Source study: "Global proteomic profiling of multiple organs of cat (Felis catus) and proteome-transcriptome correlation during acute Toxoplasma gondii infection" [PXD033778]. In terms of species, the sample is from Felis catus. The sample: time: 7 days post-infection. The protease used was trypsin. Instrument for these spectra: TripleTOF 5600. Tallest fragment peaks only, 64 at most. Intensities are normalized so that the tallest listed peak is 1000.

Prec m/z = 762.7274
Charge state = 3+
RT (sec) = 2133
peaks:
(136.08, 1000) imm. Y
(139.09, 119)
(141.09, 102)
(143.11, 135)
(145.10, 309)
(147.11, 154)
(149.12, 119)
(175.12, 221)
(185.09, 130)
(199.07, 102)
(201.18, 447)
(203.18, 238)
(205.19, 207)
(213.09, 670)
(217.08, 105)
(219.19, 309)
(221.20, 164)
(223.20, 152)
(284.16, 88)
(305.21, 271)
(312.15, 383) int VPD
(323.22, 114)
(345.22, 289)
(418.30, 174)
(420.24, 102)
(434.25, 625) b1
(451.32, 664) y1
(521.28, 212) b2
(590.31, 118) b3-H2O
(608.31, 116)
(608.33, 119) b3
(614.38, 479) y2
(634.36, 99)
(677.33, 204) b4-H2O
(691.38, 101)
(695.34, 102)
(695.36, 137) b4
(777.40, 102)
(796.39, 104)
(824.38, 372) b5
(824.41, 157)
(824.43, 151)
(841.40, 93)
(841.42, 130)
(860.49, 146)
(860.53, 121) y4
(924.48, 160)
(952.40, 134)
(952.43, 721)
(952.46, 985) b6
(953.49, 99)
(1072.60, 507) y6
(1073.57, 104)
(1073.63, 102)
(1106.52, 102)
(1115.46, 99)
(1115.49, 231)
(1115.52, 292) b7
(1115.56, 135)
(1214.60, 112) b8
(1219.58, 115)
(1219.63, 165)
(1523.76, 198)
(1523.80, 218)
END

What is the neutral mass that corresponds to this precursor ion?
Neutral mass = 3 × (m/z − 1.00728) = 2285.160 Da.

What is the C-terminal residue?
Lysine [K].

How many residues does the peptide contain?
The peptide is 14 residues long.

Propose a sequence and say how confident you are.
(+304.21)-ESSSEQYVPDVFYK(+304.21)
How sure: 0.99
Competing matches: nothing close

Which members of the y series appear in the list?
y1, y2, y4 and y6.

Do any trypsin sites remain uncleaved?
No missed cleavages.

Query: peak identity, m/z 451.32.
mz=451.32; ion=y1; description=the last residue (K), charge 1+